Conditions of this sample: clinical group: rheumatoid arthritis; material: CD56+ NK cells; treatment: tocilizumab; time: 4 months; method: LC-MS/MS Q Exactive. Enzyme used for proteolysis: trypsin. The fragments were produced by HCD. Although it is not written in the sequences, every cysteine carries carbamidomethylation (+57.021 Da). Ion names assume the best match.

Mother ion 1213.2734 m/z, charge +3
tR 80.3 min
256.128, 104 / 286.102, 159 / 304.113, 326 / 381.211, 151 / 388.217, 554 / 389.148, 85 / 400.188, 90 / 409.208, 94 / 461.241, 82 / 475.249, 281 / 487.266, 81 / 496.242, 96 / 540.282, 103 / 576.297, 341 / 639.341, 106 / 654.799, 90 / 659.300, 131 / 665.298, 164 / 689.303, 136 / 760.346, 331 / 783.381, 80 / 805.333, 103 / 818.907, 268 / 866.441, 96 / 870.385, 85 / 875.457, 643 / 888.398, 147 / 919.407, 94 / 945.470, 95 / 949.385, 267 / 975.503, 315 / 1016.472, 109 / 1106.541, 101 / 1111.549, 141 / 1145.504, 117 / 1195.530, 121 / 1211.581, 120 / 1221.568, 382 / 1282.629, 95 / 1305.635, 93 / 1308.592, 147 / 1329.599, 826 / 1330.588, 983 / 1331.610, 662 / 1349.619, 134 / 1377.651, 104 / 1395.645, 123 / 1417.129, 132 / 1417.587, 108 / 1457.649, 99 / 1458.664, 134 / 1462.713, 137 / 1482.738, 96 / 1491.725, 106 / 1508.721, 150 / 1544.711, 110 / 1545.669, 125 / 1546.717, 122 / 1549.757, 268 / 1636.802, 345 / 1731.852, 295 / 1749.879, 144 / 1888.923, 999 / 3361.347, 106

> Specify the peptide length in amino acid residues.
35 residues.

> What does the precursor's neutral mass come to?
3636.798 Da; that is (m/z − 1.00728) times 3.

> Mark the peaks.
y4 = 388.217, y5 = 475.249, y6 = 576.297, y10 = 975.503, y11 = 1106.541, y12 = 1221.568, y13 = 1349.619, y14 = 1462.713, y15 = 1549.757, y18 = 1888.923, b3 = 256.128, b6 = 540.282, b7 = 639.341, b9 = 783.381, b12 = 1195.530, b13 = 1308.592, b13(2+) = 654.799, b14 = 1395.645, b15 = 1508.721, b16 = 1636.802, b16(2+) = 818.907, b17 = 1749.879, b17(2+) = 875.457, y13-18 = 1331.610, y28-17(2+) = 1491.725, b14-18(2+) = 689.303, b17-18 = 1731.852, b17-18(2+) = 866.441, int. CDL = 389.148

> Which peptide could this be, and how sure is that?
{"APSVANVGSHCDLSLKIPEISIQDMTAQVTSPSGK": 0.99}

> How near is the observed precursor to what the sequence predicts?
Taking 1213.2782 as the calculated m/z, the error equals -3.9 ppm.

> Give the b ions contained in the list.
b3, b6, b7, b9, b12, b13, b14, b15, b16 and b17.